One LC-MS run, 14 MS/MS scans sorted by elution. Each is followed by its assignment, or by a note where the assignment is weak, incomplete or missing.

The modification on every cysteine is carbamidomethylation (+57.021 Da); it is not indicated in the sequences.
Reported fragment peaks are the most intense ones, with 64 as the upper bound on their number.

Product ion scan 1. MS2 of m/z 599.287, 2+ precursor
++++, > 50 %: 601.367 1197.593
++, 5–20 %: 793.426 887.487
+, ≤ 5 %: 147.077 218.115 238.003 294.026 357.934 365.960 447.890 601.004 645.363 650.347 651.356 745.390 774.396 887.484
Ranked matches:
- LSDACHEPLR: 0.60
- something unlisted: 0.40
Measured neutral mass: 1196.559 Da
Explained peaks:
y5: 651.356

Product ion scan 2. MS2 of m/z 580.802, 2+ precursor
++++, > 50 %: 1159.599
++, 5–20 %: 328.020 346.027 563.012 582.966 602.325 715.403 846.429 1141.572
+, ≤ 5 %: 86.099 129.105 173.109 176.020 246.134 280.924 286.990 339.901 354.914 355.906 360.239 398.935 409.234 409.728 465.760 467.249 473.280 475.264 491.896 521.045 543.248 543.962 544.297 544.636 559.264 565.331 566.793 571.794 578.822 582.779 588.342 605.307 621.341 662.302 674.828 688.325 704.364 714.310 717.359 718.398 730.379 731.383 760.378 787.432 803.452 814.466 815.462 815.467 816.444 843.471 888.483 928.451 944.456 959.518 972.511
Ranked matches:
- TSEQIEAGARV: 0.90
Formula: C47H81N15O19 | Measured neutral mass: 1159.589 Da | Residues whose order the peaks leave open: T1-S2, A7-V11
Explained peaks:
y6: 602.325
y7: 715.403
y8: 843.471
y9: 972.511
b5: 559.264
precursor-18^2+: 571.794
Imm-L/I: 86.099
y5: 473.280
b6: 688.325

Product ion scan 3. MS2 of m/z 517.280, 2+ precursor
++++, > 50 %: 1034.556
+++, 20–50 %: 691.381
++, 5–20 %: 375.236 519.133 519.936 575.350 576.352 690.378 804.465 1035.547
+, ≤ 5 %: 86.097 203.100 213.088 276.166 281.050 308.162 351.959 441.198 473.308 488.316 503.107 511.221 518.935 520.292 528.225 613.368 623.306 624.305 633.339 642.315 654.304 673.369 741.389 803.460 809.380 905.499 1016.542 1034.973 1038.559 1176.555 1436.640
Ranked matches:
- ETLDSLVTR: 0.99
Formula: C43H76N12O17 | Measured neutral mass: 1032.545 Da | Residues whose order the peaks leave open: E1-T2, T8-R9
Explained peaks:
y5: 575.350
y6: 690.378
y3: 375.236
Imm-L/I: 86.097
y4: 488.316
y2: 276.166
y7: 803.460
b5-18: 528.225
b4-18: 441.198
b2-18: 213.088
a2: 203.100
Likely interfering peptide: FKDDASEVRAGMECGIGVK (4+), giving y5 473.308, y6 633.339, b11 1176.555, b13 1436.640

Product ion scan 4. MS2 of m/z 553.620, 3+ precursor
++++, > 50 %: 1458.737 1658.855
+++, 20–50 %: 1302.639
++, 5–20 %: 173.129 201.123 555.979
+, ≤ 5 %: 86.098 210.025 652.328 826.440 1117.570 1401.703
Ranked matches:
- SIGVGQYQHDVSQLK: 0.90
Formula: C72H115N21O24 | Measured neutral mass: 1657.838 Da | Residues whose order the peaks leave open: S1-I2, G5-Q6, Y7-Q8, H9-K15
Explained peaks:
y13: 1458.737
precursor: 1658.855
y11: 1302.639
a2: 173.129
b2: 201.123
y7: 826.440
y9: 1117.570
Imm-L/I: 86.098
y12: 1401.703

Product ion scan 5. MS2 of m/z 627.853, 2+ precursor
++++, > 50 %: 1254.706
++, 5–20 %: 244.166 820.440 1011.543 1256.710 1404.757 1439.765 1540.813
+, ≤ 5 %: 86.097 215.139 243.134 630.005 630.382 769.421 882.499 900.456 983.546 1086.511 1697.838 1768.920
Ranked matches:
- LRADLAELEPK: 0.90
Formula: C55H95N15O18 | Measured neutral mass: 1253.691 Da | Residues whose order the peaks leave open: L1-E7, P10-K11
Explained peaks:
precursor: 1254.706
b9: 1011.543
y2: 244.166
b7: 769.421
a9: 983.546
b8: 882.499
Imm-L/I: 86.097

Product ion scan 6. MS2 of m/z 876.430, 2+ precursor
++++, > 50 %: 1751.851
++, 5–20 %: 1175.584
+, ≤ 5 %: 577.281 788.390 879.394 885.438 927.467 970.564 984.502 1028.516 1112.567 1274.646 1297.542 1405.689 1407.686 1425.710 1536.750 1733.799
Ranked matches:
- SKMMVFTGNANPDLAR: 0.90
Formula: C74H122N22O23S2 | Measured neutral mass: 1750.845 Da | Residues whose order the peaks leave open: S1-K2, G8-R16
Explained peaks:
precursor: 1751.851
y11: 1175.584
y10: 1028.516
y12: 1274.646
y13: 1405.689
y14: 1536.750
y9: 927.467
b5: 577.281

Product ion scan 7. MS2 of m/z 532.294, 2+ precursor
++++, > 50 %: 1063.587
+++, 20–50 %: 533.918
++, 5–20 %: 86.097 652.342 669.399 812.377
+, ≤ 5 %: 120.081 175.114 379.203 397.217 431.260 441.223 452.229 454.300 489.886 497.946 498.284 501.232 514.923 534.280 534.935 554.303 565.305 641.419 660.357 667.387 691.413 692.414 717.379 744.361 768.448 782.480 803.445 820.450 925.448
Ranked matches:
- (pyro)-QIATLLHER: 0.90
Formula: C47H78N14O14 | Measured neutral mass: 1062.573 Da | Residues whose order the peaks leave open: Q1-A3, H7-R9
Explained peaks:
precursor: 1063.587
Imm-L/I: 86.097
y4: 554.303
y5: 667.387
y6: 768.448
y3: 441.223
b4-18: 379.203
Likely interfering peptide: RALISQICSLYGGR (3+), giving y4 452.229, y6 652.342, b6 669.399, y7 812.377

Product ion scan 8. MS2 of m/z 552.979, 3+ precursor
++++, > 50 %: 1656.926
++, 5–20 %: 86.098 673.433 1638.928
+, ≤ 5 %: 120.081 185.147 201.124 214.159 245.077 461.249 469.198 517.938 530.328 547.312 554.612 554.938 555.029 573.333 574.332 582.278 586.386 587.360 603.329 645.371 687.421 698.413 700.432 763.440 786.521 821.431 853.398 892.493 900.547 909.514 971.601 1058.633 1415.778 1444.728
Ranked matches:
- QLDELSGGAISAVLKR: 0.65
- QLDELSGGALSAVLKR: 0.25
I/L variants: identical fragment masses.
Measured neutral mass: 1655.915 Da
Explained peaks (first sequence):
precursor: 1656.926
y6: 673.433
Imm-L/I: 86.098
y11: 1058.633
y7: 786.521
y10: 971.601
y14: 1415.778
b4-17: 469.198
b5-17: 582.278

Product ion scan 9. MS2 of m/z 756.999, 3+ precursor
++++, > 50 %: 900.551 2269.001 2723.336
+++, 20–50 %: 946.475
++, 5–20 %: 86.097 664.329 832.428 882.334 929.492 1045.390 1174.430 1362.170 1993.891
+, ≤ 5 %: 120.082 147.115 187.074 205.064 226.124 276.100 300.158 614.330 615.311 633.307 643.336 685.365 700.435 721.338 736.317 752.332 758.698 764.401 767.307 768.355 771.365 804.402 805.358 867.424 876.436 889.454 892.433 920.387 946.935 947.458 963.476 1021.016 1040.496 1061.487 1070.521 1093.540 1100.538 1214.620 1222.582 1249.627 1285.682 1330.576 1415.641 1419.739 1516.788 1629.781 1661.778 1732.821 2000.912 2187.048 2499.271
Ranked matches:
- M(ox)GATCAFVDAEHALDPEYAGK: 0.90
Formula: C97H145N25O34S2 | Measured neutral mass: 2267.975 Da | Residues whose order the peaks leave open: F7-V8, D9-E11, L14-D15, P16-G20
Explained peaks:
precursor: 2269.001
y6: 664.329
y18: 1993.891
Imm-L/I: 86.097
y16: 1732.821
y9: 963.476
y10: 1100.538
y8: 892.433
b3: 276.100
b2: 205.064
y13: 1415.641
Imm-F: 120.082
y20^2+: 1061.487
y1: 147.115
y17^2+: 946.935
y15: 1661.778

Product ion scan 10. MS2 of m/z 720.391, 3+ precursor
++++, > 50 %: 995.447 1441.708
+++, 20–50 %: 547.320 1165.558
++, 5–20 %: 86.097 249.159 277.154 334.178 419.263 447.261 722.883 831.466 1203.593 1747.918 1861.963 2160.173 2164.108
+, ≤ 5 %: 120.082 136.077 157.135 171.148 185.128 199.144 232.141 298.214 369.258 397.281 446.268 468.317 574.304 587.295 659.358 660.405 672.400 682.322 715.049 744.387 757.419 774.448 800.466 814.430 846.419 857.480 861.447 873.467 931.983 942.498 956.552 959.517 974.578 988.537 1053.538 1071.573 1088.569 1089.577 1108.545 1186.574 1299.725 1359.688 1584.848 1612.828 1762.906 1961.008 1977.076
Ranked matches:
- VVVVAGFQGVDEQGNITTLGR: 0.99
Formula: C94H155N27O31 | Measured neutral mass: 2158.151 Da | Residues whose order the peaks leave open: G6-F7, T18-L19, G20-R21
Explained peaks:
y5: 547.320
y8: 831.466
y18: 1861.963
y11: 1203.593
Imm-L/I: 86.097
y6: 660.405
b2: 199.144
y4: 446.268
b16: 1612.828
b11: 1071.573
y13: 1359.688
b8: 800.466
b7: 672.400
b3: 298.214
y9: 959.517
y19: 1961.008
y16^2+: 846.419
y11-17: 1186.574
b10: 956.552
y7: 774.448
y7-17: 757.419
b5: 468.317
y2: 232.141
b9: 857.480
b4: 397.281
y14^2+: 744.387
a2: 171.148
y9-17: 942.498
Imm-F: 120.082
y8-17: 814.430
y10: 1088.569
Likely interfering peptide: YLGLPSEEAFMGK (2+), giving b2 277.154, b3 334.178, b4 447.261, y6 682.322, y9 995.447, y11 1165.558

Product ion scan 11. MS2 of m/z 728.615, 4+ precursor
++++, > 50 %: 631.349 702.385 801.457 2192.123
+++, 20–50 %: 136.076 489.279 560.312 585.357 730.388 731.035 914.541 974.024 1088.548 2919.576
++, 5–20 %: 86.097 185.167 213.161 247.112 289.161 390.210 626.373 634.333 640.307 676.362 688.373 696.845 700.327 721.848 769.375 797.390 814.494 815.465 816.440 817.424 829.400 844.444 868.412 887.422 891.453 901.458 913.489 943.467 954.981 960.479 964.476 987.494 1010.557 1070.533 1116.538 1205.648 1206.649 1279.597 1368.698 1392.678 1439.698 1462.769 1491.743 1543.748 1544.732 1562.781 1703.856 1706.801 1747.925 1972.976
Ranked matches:
- KGDIVIYESTVYPGATEEDCVPVLEK: 0.30
- KGDLVIYESTVYPGATEEDCVPVLEK: 0.30
- something unlisted: 0.40
I/L variants: identical fragment masses.
Measured neutral mass: 2910.431 Da
Explained peaks (first sequence):
y5: 585.357
Imm-Y: 136.076
y9: 1088.548
Imm-L/I: 86.097
y15: 1706.801
y7: 844.444
b12: 1368.698
b8-17: 901.458
b11: 1205.648
y14: 1543.748
y9-18: 1070.533

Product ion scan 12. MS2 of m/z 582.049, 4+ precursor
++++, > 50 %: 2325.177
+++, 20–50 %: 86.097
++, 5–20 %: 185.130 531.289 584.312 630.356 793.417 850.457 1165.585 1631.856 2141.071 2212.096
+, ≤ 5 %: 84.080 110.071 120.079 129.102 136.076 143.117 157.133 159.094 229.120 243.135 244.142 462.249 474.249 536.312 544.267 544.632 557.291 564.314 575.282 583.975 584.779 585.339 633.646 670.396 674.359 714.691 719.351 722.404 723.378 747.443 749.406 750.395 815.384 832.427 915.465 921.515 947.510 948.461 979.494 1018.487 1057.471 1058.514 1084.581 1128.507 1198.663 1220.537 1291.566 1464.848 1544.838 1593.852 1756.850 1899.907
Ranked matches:
- IAIEAAHADYWYKYVGLEGR: 0.90
Formula: C109H157N27O30 | Measured neutral mass: 2324.167 Da | Residues whose order the peaks leave open: I3-E4, H7-W11, G16-R20
Explained peaks:
precursor: 2325.177
Imm-L/I: 86.097
y7: 793.417
y19: 2212.096
b2: 185.130
y18: 2141.071
y5: 531.289
y6: 630.356
y8: 921.515
a2: 157.133
y9: 1084.581
Imm-Y: 136.076
y14: 1756.850
y4-17^2+: 229.120
Imm-W: 159.094
y16^3+: 633.646
Imm-H: 110.071
Imm-K-17: 84.080

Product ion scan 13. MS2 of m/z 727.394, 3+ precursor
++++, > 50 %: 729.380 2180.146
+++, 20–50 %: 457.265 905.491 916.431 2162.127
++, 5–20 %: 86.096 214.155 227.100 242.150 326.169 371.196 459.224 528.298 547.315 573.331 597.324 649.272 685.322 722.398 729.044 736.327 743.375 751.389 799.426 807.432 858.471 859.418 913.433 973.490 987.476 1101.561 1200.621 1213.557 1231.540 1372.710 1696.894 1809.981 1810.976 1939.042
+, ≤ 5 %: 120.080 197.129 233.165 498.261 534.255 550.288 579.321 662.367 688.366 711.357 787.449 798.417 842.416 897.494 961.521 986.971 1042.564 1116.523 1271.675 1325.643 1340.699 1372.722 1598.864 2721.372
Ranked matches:
- QLEPVLQTAVQDANKELQR: 0.99
Formula: C93H158N28O32 | Measured neutral mass: 2179.160 Da | Residues whose order the peaks leave open: Q1-L2, P4-V5, L6-Q7, N14-R19
Explained peaks:
y16^2+: 905.491
y14^2+: 807.432
y9: 1101.561
Imm-L/I: 86.096
y17: 1939.042
a2: 214.155
y10: 1200.621
y16: 1809.981
b2: 242.150
y8: 973.490
internal-EPV: 326.169
y7: 858.471
b3: 371.196
y17-17^2+: 961.521
y14-18^2+: 798.417
y12: 1372.722
y6: 787.449
b5-17: 550.288
y11: 1271.675

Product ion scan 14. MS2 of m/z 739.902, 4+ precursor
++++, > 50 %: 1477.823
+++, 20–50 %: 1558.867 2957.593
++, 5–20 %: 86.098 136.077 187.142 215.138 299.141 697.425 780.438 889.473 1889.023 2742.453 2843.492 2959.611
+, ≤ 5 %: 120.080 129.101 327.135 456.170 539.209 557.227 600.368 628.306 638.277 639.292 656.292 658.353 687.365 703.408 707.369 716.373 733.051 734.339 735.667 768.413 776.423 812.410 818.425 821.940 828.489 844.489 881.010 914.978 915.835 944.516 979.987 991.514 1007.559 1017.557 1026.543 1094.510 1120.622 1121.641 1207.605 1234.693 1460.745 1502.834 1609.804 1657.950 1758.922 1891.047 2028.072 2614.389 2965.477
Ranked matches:
- LTGASLSSLVAKADPAADSALKADLAATEAK: 0.90
Formula: C127H218N34O46 | Measured neutral mass: 2955.579 Da | Residues whose order the peaks leave open: G3-A4, S5-S7, L9-V10, A11-K12, A13-D14, P15-L21, L25-K31
Explained peaks:
y29: 2742.453
Imm-L/I: 86.098
y30: 2843.492
y9: 889.473
a2: 187.142
b2: 215.138
y27: 2614.389
y21: 2028.072
y1-18: 129.101
y10: 1017.557
y17^2+: 821.940
b17-18^2+: 768.413
y8: 818.425
y23^2+: 1120.622
y7: 703.408
y24^3+: 776.423
y19^2+: 914.978
Likely interfering peptide: YYETVGPGLNIYFPPIDKK (3+), giving b2 327.135, b4 557.227, b5 656.292, y6 697.425, y8 1007.559, b11 1207.605, y10 1234.693, y14 1558.867

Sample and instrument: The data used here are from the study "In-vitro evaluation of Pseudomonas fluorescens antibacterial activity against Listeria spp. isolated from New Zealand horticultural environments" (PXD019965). The sample material stems from Pseudomonas fluorescens. Cultures grown 24 h in BHI broth, pelleted; whole-cell lysates urea-denatured, cysteines alkylated with iodoacetamide, trypsin digested; nanoLC-MS/MS on TripleTOF 6600 with information-dependent acquisition, ProteinPilot search against UniProt P. fluorescens. Sample details: material: cells; medium: BHI broth; time: 24 h growth; extract: whole-cell lysate, tryptic digest. The proteins had been digested by trypsin. What were the spectra measured on? TripleTOF 6600.